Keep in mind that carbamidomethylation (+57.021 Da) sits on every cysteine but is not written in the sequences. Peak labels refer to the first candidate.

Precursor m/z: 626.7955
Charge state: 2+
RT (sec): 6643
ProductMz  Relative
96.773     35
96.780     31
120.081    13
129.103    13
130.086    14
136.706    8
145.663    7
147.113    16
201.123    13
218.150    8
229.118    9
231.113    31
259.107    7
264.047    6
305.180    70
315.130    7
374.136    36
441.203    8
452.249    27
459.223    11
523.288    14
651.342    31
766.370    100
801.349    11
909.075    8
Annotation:
y1 +K 147.113
y2 +A 218.150
y3 +S 305.180
y4 +F 452.249
y5 +A 523.288
y6 +Q 651.342
y7 +D 766.370
b2 +[-17.0265]-QF 259.107
b3 +D 374.136
b7 801.349
y1-H2O 129.103
y1-NH3 130.086
y2-NH3 201.123
a2 231.113
internal DL 229.118
internal DQA 315.130
immonium F 120.081
Best hit: [-17.0265]-QFDLDQAFSAK
Certainty: confident, 99%
Mods: cyclisation to pyroglutamate on the N-terminus; Elemental formula: C57H81N13O19; Theoretical neutral mass: 1251.5772 Da; Mass error: -0.6 ppm; Share of listed intensity explained: 79%; Backbone bonds with an ion: 9 of 10; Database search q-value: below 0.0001; Protein: Tail-specific protease (prc, P23865); Position in protein: 59-69; Protein's organism: Escherichia coli

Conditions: The study's record names Escherichia coli and Bacillus subtilis subsp. subtilis 6051-HGW. The sample: strain: K12; material: cells; medium: M9 minimal medium with glucose; treatment: glucose-2-13C labeling; dose: 0% 13C2 glucose (natural abundance). The proteins had been digested by trypsin. Note that the data were acquired on Q Exactive Plus with HCD fragmentation.